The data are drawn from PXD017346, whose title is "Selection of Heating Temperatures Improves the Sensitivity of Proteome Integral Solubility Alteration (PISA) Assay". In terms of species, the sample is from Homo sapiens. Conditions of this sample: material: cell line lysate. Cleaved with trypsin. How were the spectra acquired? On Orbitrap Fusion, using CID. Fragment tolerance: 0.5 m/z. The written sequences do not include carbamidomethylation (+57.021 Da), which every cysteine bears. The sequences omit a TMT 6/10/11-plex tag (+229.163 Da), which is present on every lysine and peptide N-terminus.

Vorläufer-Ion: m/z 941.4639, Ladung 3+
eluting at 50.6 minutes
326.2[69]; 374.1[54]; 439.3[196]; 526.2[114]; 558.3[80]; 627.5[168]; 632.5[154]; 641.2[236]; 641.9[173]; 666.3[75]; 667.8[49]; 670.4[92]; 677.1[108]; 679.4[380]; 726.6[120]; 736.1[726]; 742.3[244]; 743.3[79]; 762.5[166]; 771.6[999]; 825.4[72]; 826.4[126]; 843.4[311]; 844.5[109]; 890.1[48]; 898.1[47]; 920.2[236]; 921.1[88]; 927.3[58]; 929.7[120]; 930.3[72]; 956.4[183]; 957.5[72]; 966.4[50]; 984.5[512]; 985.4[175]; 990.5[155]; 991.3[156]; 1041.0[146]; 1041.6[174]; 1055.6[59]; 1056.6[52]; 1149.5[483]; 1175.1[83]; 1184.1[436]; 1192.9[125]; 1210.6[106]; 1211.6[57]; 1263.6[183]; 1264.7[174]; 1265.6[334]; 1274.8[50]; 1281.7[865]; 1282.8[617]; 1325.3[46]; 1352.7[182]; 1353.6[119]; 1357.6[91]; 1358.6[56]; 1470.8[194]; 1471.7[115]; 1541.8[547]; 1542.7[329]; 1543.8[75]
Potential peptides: {"TSTFCGTPEFLAPEVLTDTSYTR": "firm, 99%"}
Modified residues: only the fixed ones; Calculated mass: 2821.3683 Da; Explained intensity: 81%; Bonds covered: 14 of 22; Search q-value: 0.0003
Peak identities: 439.3 y3 | 526.2 y4 | 627.5 y5 | 742.3 y6 | 843.4 y7 | 956.4 y8 | 1055.6 y9 | 1281.7 y11 | 641.2 y11++ | 1352.7 y12 | 677.1 y12++ | 920.2 y16++ | 666.3 b4 | 826.4 b5 | 984.5 b7 | 1210.6 b9 | 1357.6 b10 | 679.4 b10++ | 1470.8 b11 | 736.1 b11++ | 1541.8 b12 | 771.6 b12++ | 1041.0 b17++ | 1149.5 b19++ | 1192.9 b20++ | 825.4 y7-H2O | 1263.6 y11-H2O | 632.5 y11-H2O++ | 667.8 y12-H2O++ | 966.4 b7-H2O | 762.5 b12-H2O++ | 990.5 b16++ or y18-NH3++ | 743.3 y6 iso1 | 844.5 y7 iso1 | 957.5 y8 iso1 | 985.4 b7 iso1 | 1211.6 b9 iso1 | 1264.7 y11-H2O iso1 | 1282.8 y11 iso1 | 1353.6 y12 iso1 | 1358.6 b10 iso1 | 1471.7 b11 iso1 | 1542.7 b12 iso1